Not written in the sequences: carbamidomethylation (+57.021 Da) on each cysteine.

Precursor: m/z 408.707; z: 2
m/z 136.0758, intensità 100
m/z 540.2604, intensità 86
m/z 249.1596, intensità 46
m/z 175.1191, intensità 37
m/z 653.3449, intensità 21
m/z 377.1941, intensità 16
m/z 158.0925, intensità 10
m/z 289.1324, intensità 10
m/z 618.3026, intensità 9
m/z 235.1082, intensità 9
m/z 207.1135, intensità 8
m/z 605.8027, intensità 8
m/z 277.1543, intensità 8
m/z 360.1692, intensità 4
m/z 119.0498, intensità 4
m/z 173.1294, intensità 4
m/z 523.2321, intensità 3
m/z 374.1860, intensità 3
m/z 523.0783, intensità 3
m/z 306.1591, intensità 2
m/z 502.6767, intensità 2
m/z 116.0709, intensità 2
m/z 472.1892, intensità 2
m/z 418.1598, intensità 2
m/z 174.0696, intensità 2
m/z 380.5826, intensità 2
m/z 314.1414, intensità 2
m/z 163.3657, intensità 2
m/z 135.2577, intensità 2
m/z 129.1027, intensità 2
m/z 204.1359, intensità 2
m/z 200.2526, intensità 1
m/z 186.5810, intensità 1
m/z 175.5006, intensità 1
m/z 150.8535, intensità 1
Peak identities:
y1 +R	175.1191
y2 +M	306.1591
y3 +A	377.1941
y4 +Y	540.2604
y5 +L	653.3449
b2 +YL	277.1543
y1-NH3	158.0925
y2-NH3	289.1324
y3-NH3	360.1692
y4-NH3	523.2321
a2	249.1596
internal-YA-CO	207.1135
internal-YA	235.1082
Y immonium	136.0758
Possible sequences:
1) YLYAMR	0.99
Modified residues: none
Formula: C38H57N9O9S
Calculated monoisotopic mass: 815.4000 Da
Bonds covered: 5 of 5
Source protein: Hexokinase-1 (HK1, P19367)
Protein positions: 25-30
Taxon: Homo sapiens
Measured neutral mass: 815.399 Da

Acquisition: Sample species: Homo sapiens. Protease used: trypsin. Fragmentation: HCD.